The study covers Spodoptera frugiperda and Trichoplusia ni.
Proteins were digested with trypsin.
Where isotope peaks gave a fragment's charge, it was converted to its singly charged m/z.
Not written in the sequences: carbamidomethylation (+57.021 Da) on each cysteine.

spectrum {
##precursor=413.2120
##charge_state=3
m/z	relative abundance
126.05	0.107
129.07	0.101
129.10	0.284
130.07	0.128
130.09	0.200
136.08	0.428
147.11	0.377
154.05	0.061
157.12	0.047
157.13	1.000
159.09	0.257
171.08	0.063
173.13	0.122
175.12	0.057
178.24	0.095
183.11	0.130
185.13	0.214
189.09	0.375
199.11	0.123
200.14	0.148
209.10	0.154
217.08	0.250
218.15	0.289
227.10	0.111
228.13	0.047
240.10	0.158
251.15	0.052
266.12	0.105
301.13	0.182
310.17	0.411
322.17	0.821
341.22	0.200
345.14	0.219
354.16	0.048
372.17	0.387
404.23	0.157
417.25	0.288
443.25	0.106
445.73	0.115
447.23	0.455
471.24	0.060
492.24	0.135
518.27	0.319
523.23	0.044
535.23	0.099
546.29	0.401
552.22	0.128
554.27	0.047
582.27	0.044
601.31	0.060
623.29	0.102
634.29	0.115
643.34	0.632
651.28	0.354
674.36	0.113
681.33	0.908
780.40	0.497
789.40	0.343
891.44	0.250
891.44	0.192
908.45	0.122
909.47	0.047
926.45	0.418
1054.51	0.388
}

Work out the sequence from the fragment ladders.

The precursor ion (m/z 413.2120, charge 3+) has a neutral mass of 1236.614 Da.

y ions read from the C-terminal end; the starting point is water plus a proton (19.018):
y1 147.11: +128.09 = K
y2 310.17: +163.06 = Y
y3 447.23: +137.06 = H
y4 518.27: +71.04 = A
y5 681.33: +163.06 = Y
y6 780.40: +99.07 = V
y7 908.45: +128.05 = Q
MH+ minus the last y ion: 329.17 = a stretch of undetermined residues

Together the steps give [329.17 Da]QVYAHYK, with each open stretch written as its mass.

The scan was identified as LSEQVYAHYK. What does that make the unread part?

LSE accounts for the 329.17 gap (calc. 329.159).
Calculated mass 1236.614 Da; observed 1236.614 Da.

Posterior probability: 0.99
What each peak is: 681.33 [y5], 780.40 [y6], 447.23 [y3], 136.08 [Y immonium], 310.17 [y2], 372.17 [internal YAH], 147.11 [y1], 518.27 [y4], 129.10 [y1-18], 891.44 [y7-17], 345.14 [internal SEQ], 130.09 [y1-17], 183.11 [b2-18], 908.45 [y7], 173.13 [a2], 535.23 [internal YAHY], 471.24 [internal VYAH]